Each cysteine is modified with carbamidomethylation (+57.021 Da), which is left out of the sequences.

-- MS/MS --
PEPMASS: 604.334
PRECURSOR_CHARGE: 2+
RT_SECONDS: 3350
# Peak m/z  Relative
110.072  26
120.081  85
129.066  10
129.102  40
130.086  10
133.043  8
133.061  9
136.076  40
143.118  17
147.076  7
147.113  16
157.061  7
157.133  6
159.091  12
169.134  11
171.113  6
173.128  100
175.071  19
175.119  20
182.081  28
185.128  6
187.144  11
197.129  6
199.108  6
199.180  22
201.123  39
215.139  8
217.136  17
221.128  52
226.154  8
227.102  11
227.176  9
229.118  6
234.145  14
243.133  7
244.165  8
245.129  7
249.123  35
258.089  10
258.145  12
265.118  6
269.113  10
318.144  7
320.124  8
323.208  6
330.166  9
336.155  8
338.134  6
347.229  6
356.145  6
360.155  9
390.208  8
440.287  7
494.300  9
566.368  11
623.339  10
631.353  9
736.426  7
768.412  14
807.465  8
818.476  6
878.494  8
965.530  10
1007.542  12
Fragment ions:
mz,ion
120.08,imm F
129.10,y1-H2O
130.09,y1-NH3
147.11,y1
173.13,a2
201.12,b2
234.15,y2
330.17,b3
347.23,y3
494.30,y4
623.34,y5
736.43,y6
807.47,y7
878.49,y8
1007.54,y9
Sequence: SIEAAIEFISK (prob. 0.99)
PTMs: none | Formula: C55H90N12O18 | Monoisotopic mass: 1206.6496 Da | Explained intensity: 38% | Backbone bonds with an ion: 9 of 10 | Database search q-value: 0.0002 | Source protein: Serine/threonine-protein kinase LATS1 (LATS1, O95835) | Protein positions: 130-140 | Species: Homo sapiens | Measured neutral mass: 1206.653 Da

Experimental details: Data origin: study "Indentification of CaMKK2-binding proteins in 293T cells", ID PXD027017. The analysed material came from Homo sapiens. Sample conditions: strain: HEK293T; material: cells; genotype: overexpression of Flag-CaMKK2; treatment: pull-down with bait Flag-CaMKK2; extract: anti-Flag immunoprecipitate. Peptides were produced with trypsin as the protease. Mass spectrometer: Q Exactive. Fragmentation method: HCD.